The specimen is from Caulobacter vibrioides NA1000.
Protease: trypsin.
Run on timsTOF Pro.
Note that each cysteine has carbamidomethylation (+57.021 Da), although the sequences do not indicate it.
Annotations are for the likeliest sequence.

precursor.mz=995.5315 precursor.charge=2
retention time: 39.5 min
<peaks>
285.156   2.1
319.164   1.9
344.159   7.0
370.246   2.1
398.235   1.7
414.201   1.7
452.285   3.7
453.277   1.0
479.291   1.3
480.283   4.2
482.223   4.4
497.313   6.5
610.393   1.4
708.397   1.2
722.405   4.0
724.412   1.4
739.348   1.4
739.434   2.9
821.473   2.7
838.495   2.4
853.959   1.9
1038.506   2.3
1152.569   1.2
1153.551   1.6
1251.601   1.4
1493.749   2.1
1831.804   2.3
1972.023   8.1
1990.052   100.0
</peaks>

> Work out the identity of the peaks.
y3	319.164
y4	482.223
y6	739.348
y9	1038.506
y10	1152.569
y11	1251.601
y13	1493.749
b3	285.156
b4	398.235
b5	497.313
b6	610.393
b7	739.434
b8	838.495
b5-H2O	479.291
b5-NH3	480.283
b7-NH3	722.405
b8-NH3	821.473
a4	370.246
precursor	1990.052
int(NGLE)	414.201

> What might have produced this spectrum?
LGNLVLEVNGLEKEYGDK (99%)

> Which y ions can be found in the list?
y3, y4, y6, y9, y10, y11 and y13.

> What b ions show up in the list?
b3, b4, b5, b6, b7 and b8.

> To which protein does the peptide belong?
Energy-dependent translational throttle protein EttA (ettA, A0A0H3CA59), residues 319 to 336.